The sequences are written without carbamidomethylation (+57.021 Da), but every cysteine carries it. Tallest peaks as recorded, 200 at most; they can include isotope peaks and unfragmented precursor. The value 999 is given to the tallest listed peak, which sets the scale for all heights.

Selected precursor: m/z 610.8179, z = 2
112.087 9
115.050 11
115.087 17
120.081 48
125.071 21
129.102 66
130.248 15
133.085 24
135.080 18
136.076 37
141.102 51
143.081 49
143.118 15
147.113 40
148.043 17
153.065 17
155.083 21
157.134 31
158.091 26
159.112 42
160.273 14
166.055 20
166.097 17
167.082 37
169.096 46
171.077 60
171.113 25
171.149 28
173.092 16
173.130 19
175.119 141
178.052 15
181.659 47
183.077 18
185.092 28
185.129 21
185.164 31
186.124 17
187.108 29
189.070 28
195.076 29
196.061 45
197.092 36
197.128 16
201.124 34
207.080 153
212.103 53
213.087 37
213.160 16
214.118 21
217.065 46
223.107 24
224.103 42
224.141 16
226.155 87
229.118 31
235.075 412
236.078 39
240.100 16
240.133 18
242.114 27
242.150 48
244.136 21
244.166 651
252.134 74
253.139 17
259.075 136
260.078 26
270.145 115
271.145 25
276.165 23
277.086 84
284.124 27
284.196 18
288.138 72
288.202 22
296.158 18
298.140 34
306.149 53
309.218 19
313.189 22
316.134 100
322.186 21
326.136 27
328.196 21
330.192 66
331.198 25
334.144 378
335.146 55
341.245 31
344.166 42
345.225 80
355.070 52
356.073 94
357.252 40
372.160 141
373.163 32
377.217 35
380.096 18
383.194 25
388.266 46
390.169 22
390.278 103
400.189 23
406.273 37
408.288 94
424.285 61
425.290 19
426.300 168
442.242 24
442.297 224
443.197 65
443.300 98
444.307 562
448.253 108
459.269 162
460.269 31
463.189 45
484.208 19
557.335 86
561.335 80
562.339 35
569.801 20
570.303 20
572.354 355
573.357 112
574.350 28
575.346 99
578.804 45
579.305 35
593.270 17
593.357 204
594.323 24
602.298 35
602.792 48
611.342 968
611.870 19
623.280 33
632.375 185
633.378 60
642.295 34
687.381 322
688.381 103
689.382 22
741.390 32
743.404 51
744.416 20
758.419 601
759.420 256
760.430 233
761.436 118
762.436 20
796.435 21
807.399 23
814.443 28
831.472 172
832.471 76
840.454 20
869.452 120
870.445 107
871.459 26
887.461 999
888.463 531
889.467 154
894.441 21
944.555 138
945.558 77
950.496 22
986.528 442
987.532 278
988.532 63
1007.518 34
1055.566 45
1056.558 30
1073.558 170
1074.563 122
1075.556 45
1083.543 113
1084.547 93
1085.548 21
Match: EM[+15.9949]LAQAIATTR
Match probability: 0.99
Modified residues: oxidation on M2
Formula: C50H89N15O18S
Explained intensity: 12%
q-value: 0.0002
From protein: Possible lipoprotein LprO (lprO, O07423)
Species: Mycobacterium tuberculosis
Neutral mass: 1219.621 Da
Order not shown by the fragments: E1-M2, A4-Q5
Fragment assignments:
- 175.119: y1
- 276.165: y2
- 377.217: y3
- 448.253: y4
- 561.335: y5
- 632.375: y6
- 831.472: y8
- 944.555: y9
- 277.086: b2
- 390.169: b3
- 158.091: y1-NH3
- 743.404: y7-NH3
- 814.443: y8-NH3
- 213.087: b2-CH4SO
- 259.075: b2-H2O
- 372.160: b3-H2O
- 443.197: b4-H2O
- 642.295: b6-H2O
- 112.087: immonium R-NH3
- 260.078: b2-H2O M+1
- 373.163: b3-H2O M+1
- 562.339: y5 M+1
- 633.378: y6 M+1
- 832.471: y8 M+1
- 945.558: y9 M+1
Apparently also in the isolation window: M[+15.9949]SVEADINGLR [z=2] - b2 235.075, y2 288.202, b3 334.144, y3 345.225, y4 459.269, b4 463.189, y5 572.354, y6 687.381, y7 758.419, y8 887.461, y9 986.528, y10 1073.558

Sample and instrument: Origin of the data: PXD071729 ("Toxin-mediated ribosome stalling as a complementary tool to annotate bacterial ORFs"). The sample under study is from Mycobacterium tuberculosis H37Rv. Proteins were digested with trypsin. Measurements were performed with Orbitrap Eclipse as the instrument.